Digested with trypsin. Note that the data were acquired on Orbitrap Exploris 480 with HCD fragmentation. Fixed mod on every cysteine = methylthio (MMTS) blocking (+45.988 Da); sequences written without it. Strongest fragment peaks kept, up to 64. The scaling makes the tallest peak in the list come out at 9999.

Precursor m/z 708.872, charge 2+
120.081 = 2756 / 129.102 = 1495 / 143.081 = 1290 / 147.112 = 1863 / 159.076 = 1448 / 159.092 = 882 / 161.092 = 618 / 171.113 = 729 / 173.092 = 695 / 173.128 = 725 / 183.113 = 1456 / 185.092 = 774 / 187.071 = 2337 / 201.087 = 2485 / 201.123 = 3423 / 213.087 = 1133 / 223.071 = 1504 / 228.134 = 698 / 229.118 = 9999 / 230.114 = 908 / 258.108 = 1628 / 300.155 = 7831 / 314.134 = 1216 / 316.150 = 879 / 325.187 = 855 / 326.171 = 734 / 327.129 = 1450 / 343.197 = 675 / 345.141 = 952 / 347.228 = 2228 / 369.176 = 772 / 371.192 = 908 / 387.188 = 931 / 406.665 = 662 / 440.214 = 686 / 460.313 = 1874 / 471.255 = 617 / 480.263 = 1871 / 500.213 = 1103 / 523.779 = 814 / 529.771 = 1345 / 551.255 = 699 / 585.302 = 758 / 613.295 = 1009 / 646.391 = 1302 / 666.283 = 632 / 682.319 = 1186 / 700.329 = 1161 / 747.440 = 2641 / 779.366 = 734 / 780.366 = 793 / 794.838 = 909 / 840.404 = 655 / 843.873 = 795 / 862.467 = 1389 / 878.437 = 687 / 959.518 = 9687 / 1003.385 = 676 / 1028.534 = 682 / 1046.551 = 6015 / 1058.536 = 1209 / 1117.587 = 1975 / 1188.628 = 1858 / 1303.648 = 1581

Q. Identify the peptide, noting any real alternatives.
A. LDAASPDTWLSLK
Est. probability: 99%

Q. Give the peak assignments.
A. y1 147.112; y3 347.228; y4 460.313; y5 646.391; y6 747.440; y7 862.467; y8 959.518; y8++ 480.263; y9 1046.551; y9++ 523.779; y10 1117.587; y11 1188.628; y12 1303.648; b2 229.118; b3 300.155; b4 371.192; y1-H2O 129.102; y8-H2O++ 471.255; y9-H2O 1028.534; b5-H2O 440.214; a2 201.123; a4 343.197; internal AA 143.081; internal AS 159.076; internal SP 185.092; internal DA 187.071; internal PD 213.087; internal AAS 230.114; internal DAA 258.108; internal PDT 314.134; internal DAAS 345.141; internal PDTW 500.213; internal PDTWL 613.295; internal PDTWLS 700.329; immonium W 159.092

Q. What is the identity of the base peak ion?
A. mz=229.118; ion=b2; description=the first 2 residues (LD), charge 1+

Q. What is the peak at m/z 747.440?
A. The ion y6 gives the peak at m/z 747.440; it corresponds to the last 6 residues (TWLSLK), charge 1+.